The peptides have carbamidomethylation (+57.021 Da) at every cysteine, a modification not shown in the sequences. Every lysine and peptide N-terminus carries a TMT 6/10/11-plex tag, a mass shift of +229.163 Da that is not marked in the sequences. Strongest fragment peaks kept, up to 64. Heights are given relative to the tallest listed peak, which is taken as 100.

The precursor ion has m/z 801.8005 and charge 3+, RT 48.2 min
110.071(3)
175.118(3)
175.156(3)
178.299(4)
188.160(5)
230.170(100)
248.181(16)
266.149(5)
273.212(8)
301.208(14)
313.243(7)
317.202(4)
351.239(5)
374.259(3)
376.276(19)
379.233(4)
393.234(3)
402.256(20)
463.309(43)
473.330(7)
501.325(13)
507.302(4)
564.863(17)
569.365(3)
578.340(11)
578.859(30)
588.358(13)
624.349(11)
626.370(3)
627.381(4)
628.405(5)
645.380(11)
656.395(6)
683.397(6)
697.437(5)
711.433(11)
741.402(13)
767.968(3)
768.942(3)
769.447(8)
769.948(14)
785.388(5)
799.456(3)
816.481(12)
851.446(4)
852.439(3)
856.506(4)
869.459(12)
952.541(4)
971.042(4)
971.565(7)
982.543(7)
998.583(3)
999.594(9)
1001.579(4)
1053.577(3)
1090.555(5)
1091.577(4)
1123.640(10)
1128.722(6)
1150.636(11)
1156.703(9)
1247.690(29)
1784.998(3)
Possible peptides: {"ATVSGPGKPPAIQYDSK": "confident, 99%"}
Precursor mass error: +0.8 ppm; Share of listed intensity explained: 70%; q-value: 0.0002
Ion assignments: y1 at 376.276; y2 at 463.309; y3 at 578.340; y4 at 741.402; y5 at 869.459; y6 at 982.543; y7 at 1053.577; y8 at 1150.636; y9 at 1247.690; y9²⁺ at 624.349; y15²⁺ at 1001.579; b1 at 301.208; b2 at 402.256; b3 at 501.325; b4 at 588.358; b5 at 645.380; b7 at 799.456; b8 at 1156.703; b8²⁺ at 578.859; b9²⁺ at 627.381; b11²⁺ at 711.433; b12²⁺ at 767.968; b15²⁺ at 971.042; y5-H2O at 851.446; y5-NH3 at 852.439; a1 at 273.212; a2 at 374.259; a3 at 473.330; a8 at 1128.722; internal PPA at 266.149; internal PPAI at 379.233; internal GPGK at 569.365; whole tag at 230.170

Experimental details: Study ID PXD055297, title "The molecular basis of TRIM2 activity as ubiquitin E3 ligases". Organisms in this study: Homo sapiens and Mus musculus. Sample conditions: method: TMT isobaric labelling, high pH reversed-phase fractionation, nanoLC-MS/MS DDA; fraction: fraction 3. The peptides come from proteins digested with trypsin. Tandem mass spectra were obtained by HCD.